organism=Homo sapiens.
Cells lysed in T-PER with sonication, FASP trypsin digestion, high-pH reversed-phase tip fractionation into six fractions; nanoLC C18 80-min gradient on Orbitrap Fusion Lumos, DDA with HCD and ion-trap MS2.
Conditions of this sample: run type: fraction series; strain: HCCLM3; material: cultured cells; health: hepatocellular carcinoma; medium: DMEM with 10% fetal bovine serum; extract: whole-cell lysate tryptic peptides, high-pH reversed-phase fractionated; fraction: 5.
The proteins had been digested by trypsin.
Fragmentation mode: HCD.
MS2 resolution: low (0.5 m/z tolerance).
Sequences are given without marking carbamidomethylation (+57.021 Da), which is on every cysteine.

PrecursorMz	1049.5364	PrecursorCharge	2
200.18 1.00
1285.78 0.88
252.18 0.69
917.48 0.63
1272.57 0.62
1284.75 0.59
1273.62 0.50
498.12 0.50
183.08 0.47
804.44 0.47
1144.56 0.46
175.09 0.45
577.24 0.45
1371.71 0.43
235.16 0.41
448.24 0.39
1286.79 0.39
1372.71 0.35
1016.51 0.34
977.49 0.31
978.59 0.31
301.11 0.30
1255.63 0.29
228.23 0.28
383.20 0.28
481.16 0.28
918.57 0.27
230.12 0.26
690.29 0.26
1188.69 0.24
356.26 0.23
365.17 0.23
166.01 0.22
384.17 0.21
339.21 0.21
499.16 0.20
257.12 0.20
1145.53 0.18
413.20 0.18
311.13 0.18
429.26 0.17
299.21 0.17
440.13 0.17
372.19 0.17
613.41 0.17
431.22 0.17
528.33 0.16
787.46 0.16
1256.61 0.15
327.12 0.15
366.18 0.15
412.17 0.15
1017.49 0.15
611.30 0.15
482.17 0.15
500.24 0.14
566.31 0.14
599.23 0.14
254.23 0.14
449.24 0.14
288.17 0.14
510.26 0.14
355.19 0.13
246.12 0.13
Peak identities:
175.09	y1
183.08	b2-NH3
200.18	b2
288.17	y2
299.21	b3
431.22	y3-NH3
448.24	y3
449.24	y3 M+1
510.26	b6-H2O
528.33	b6
577.24	y4
599.23	b7
690.29	y5
804.44	y6
917.48	y7
918.57	y7 M+1
1016.51	y8
1017.49	y8 M+1
1144.56	y9
1145.53	y9 M+1
1255.63	y10-NH3
1256.61	y10-NH3 M+1
1272.57	y10
1273.62	y10 M+1
1371.71	y11
1372.71	y11 M+1
Putative IDs: {"AQVDGGAQVQQVLNIECLR": 0.99}
Mods: only the fixed ones | Chemical formula: C87H148N28O30S | Matched intensity: 48% | Cleavages seen: 15 of 18 | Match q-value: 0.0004 | Protein: AP-2 complex subunit alpha-1 (AP2A1, O95782) | Taxon: Homo sapiens | Measured neutral mass: 2097.058 Da | Cleavage: one end was not made by the enzyme | Order taken from the database: A1-Q2, D4-G6